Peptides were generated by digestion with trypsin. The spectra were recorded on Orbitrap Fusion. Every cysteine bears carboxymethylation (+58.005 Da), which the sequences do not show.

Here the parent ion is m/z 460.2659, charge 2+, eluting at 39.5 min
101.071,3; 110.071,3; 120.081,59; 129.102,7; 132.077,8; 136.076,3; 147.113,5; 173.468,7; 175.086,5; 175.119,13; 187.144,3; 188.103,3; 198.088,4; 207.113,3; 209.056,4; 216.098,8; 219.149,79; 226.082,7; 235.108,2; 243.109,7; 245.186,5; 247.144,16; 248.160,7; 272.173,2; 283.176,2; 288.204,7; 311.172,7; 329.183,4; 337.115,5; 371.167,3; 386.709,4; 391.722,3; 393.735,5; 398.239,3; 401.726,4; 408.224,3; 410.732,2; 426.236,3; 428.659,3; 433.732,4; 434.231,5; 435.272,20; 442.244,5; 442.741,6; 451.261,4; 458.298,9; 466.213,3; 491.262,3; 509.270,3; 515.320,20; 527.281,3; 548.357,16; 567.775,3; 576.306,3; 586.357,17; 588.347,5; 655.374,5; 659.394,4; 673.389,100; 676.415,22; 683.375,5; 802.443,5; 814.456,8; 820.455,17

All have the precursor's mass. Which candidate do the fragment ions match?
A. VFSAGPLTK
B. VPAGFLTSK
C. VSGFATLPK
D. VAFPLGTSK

Choose A, VFSAGPLTK. Matched b and y ion counts: 9 for A, 3 for B, 5 for C and 3 for D.

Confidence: 99%
Assignments:
  147.11 y1 +K
  248.16 y2 +T
  458.30 y4 +PL
  515.32 y5 +G
  586.36 y6 +A
  673.39 y7 +S
  820.46 y8 +F
  410.73 y8^2+
  247.14 b2 +VF
  129.10 y1-H2O
  655.37 y7-H2O
  802.44 y8-H2O
  401.73 y8-H2O^2+
  219.15 a2
  451.26 precursor-H2O^2+
  198.09 int SAG-H2O
  207.11 int FS-CO
  216.10 int SAG
  235.11 int FS
  120.08 imm(F)